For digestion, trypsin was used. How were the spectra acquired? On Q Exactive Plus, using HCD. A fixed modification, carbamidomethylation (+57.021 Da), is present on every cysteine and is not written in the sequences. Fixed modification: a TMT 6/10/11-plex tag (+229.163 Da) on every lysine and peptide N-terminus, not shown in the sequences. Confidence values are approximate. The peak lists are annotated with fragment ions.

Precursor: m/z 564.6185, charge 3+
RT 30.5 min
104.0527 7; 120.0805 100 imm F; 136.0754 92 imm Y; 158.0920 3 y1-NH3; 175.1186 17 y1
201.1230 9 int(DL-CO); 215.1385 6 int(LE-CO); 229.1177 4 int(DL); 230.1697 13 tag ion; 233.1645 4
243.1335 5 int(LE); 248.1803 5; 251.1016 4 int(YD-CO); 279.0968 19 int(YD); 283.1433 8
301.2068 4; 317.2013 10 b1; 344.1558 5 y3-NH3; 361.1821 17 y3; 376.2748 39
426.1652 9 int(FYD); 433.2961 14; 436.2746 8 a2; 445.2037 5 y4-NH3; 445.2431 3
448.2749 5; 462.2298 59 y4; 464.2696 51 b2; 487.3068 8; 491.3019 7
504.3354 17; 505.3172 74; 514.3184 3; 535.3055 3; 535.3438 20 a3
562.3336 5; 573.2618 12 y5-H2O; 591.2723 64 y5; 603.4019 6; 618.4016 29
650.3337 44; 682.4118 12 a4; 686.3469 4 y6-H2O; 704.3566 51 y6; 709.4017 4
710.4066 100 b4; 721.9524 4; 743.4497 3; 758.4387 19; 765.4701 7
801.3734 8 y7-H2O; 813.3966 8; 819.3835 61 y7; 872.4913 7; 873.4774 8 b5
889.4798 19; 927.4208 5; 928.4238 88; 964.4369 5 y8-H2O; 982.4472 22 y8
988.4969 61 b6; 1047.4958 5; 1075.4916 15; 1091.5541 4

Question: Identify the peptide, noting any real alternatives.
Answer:
1) SFVFYDLETGER (99%)

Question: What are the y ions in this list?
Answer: y1, y3, y4, y5, y6, y7 and y8.

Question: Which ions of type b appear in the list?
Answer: b1, b2, b4, b5 and b6.

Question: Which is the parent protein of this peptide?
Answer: Pre-mRNA-processing factor 19 (CTHT_0072540, G0SFY0, Chaetomium thermophilum), residues 303 to 314.